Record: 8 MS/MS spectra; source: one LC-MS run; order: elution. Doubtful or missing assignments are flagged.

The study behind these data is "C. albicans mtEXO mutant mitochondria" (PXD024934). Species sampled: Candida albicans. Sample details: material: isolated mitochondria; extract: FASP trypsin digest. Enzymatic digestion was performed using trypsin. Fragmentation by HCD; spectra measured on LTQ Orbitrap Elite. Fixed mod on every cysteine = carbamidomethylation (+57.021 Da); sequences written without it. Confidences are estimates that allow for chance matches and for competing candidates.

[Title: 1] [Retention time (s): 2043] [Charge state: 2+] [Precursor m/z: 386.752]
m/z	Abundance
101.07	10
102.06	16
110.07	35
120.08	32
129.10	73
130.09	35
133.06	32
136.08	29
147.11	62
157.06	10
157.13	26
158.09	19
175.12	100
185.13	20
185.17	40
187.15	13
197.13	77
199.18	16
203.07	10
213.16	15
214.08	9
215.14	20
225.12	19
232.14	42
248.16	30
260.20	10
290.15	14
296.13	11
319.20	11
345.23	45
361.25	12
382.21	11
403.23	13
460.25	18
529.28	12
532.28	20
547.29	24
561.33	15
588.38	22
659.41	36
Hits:
1. IAVQTIK: probable, 85%
Calculated mass: 771.4854 Da | Cleavages seen: 5 of 6 | From protein: Eukaryotic translation initiation factor 3 subunit G (TIF35, Q59ZV5) | Protein's organism: Candida albicans | Stretches of unproven order: V3-Q4
Interpreted peaks:
129.10,y1-H2O
147.11,y1
659.41,y6
130.09,y1-NH3
157.13,a2
588.38,y5
185.13,b2
361.25,y3
101.07,imm Q
260.20,y2

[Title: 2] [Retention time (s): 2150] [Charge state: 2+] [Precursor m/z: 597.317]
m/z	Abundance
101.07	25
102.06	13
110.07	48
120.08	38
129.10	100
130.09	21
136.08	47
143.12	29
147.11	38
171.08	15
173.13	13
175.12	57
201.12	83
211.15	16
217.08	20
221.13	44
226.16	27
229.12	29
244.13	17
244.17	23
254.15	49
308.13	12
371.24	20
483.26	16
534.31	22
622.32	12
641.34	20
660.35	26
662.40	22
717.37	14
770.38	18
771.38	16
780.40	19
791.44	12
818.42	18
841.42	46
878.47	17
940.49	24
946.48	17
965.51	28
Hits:
1. DLSSEKYPVR: probable, 95%
Calculated mass: 1192.6088 Da | Cleavages seen: 7 of 9 | From protein: Golgi to ER traffic protein 2 (GET2, P0CB63) | Protein's organism: Candida albicans | Stretches of unproven order: D1-L2, P8-V9
Interpreted peaks:
201.12,a2
175.12,y1
136.08,imm Y
229.12,b2
965.51,y8
534.31,y4
662.40,y5
371.24,y3
878.47,y7
483.26,y8++
102.06,imm E
791.44,y6

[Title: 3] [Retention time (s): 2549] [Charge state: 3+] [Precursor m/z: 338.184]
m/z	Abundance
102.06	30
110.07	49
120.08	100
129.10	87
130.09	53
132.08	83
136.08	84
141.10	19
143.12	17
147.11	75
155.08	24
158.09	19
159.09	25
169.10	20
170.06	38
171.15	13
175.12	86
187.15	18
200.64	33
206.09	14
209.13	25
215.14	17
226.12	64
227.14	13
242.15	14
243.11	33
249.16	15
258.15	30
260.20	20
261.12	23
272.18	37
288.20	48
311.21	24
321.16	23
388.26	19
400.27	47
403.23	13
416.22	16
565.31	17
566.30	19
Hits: no confident match

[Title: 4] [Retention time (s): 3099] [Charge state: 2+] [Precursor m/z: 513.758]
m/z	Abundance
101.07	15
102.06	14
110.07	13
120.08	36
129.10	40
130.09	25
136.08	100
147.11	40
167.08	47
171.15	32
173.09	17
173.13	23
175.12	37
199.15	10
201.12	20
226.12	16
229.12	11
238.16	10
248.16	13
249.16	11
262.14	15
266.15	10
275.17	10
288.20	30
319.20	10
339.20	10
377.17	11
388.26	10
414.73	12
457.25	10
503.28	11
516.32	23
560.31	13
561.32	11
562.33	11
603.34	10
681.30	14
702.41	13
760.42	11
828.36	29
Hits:
1. VVFGNYGDR: uncertain, 40%
Interpreted peaks:
136.08,imm Y
175.12,y1
120.08,imm F
171.15,a2
828.36,y7
681.30,y6
199.15,b2

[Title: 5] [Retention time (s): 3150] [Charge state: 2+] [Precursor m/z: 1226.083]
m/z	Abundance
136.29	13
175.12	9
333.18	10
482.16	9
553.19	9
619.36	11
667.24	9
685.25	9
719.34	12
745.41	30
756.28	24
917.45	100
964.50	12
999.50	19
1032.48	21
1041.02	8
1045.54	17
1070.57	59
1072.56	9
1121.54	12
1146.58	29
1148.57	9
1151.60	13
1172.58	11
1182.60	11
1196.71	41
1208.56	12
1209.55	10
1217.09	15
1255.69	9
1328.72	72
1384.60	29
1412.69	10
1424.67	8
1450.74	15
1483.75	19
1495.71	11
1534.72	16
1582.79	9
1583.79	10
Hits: unknown

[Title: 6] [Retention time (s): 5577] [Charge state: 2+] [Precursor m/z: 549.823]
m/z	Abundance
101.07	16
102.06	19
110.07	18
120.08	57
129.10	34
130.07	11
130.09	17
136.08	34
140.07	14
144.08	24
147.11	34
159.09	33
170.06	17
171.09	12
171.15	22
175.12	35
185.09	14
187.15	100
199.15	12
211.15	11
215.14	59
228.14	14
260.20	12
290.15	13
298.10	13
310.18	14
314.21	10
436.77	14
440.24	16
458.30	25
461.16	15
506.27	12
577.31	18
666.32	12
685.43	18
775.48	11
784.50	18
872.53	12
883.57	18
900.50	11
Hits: no confident match
Part of the spectrum fits: TLVVLNPLTK, 2+, precursor 549.35. Ions: y1 147.11, b2 215.14, b3 314.21, y4 458.30, y6 685.43, y7 784.50, y8 883.57

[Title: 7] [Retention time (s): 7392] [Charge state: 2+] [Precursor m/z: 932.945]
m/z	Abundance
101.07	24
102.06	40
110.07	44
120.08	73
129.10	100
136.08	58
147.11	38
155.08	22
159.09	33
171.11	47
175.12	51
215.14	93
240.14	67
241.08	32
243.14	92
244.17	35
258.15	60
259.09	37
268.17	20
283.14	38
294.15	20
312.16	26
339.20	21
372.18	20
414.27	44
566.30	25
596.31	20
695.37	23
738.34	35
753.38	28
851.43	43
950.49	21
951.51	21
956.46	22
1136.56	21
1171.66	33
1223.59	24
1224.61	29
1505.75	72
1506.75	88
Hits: not identified

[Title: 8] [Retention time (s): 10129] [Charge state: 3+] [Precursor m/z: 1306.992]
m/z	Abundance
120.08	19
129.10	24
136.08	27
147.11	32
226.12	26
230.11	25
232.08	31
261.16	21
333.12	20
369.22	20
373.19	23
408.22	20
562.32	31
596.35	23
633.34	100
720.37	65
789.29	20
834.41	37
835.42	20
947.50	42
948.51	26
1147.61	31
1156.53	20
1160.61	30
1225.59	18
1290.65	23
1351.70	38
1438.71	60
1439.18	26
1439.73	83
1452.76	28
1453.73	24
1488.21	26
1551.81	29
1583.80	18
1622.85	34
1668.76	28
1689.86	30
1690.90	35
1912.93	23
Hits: unidentified